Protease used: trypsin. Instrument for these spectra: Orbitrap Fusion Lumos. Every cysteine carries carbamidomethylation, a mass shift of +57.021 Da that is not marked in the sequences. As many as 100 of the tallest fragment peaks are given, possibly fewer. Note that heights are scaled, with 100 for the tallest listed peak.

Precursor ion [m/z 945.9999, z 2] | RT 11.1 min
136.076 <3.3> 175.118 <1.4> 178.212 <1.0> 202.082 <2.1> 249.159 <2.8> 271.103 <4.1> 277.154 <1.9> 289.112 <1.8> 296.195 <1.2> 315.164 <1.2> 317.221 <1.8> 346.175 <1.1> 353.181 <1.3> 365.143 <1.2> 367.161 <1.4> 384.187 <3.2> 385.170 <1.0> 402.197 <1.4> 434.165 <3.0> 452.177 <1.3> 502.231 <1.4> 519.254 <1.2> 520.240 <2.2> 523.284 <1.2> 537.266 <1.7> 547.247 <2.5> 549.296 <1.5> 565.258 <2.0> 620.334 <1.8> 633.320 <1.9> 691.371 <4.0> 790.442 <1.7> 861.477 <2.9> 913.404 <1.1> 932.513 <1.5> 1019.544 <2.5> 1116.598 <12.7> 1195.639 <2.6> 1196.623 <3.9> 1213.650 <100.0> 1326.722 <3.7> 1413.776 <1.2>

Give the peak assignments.
- 175.118: y1 +R
- 549.296: y5
- 620.334: y6 +A
- 691.371: y7 +A
- 790.442: y8 +V
- 861.477: y9 +A
- 932.513: y10 +A
- 1019.544: y11 +S
- 1116.598: y12 +P
- 1213.650: y13 +P
- 1326.722: y14 +L
- 1413.776: y15 +S
- 277.154: b2 +IY
- 565.258: b5 +SNS
- 1195.639: y13-H2O
- 1196.623: y13-NH3
- 346.175: b3-H2O
- 547.247: b5-H2O
- 249.159: a2
- 537.266: a5
- 202.082: internal SN
- 271.103: internal SNS-H2O
- 289.112: internal SNS
- 315.164: internal NSL
- 353.181: internal PPSA
- 365.143: internal YSN
- 402.197: internal SNSL
- 452.177: internal YSNS
- 523.284: internal PPSAAV
- 136.076: imm. Y

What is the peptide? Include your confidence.
* IYSNSLPPSAAVAASSSLR: very high, 99%

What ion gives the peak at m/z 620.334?
m/z 620.334 is assigned as y6, that is, the last 6 residues (ASSSLR), charge 1+.

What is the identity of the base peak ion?
At m/z 1213.650: y13, corresponding to the last 13 residues (PPSAAVAASSSLR), charge 1+.

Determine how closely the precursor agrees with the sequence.
Error in ppm: +0.3 (calculated m/z 945.9996).